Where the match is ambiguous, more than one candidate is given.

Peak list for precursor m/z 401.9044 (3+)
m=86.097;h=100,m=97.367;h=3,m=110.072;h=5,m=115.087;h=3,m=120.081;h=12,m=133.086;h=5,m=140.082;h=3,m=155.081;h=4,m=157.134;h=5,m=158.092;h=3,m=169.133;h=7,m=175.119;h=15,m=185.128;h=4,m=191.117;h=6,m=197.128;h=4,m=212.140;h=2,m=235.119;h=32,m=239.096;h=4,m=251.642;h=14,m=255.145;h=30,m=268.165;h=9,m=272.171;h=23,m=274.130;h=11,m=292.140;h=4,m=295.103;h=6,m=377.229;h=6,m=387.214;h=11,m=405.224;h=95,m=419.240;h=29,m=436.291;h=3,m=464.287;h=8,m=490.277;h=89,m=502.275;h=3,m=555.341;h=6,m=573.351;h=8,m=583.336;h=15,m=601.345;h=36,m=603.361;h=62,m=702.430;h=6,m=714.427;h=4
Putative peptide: HPGIPVIAFPR
Match probability: 0.99
Modified residues: none
Error: -0.9 ppm
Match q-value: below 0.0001
Protein: Uroporphyrinogen decarboxylase (hemE, A1B852)
Position in protein: 235-245
Residues the ladder does not order: H1-P2
Fragment assignments:
  86.10 imm(L/I)
  405.22 b4
  490.28 y4
  603.36 y5
  601.35 b6
  235.12 b2
  255.15 y2-NH3
  419.24 y3
  272.17 y2
  175.12 y1
  583.34 b6-H2O
  251.64 b5++
  120.08 imm(F)
  274.13 b3-H2O
  387.21 b4-H2O
  268.17 internal-PGI
  573.35 a6
  464.29 internal-PGIPV
  169.13 internal-PV-CO
  377.23 a4
  702.43 y6
  110.07 imm(H)
  157.13 internal-IA-CO
  185.13 internal-IA
  197.13 internal-PV
  155.08 internal-PG
  714.43 b7
  292.14 b3
  502.28 b5
  158.09 y1-NH3

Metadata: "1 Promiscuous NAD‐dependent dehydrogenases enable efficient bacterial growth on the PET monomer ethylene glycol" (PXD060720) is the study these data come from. organism=Paracoccus denitrificans SD1. Sample details: material: cells. The peptides result from digestion with trypsin. Fragment spectra were generated by HCD and measured on Orbitrap Exploris 480.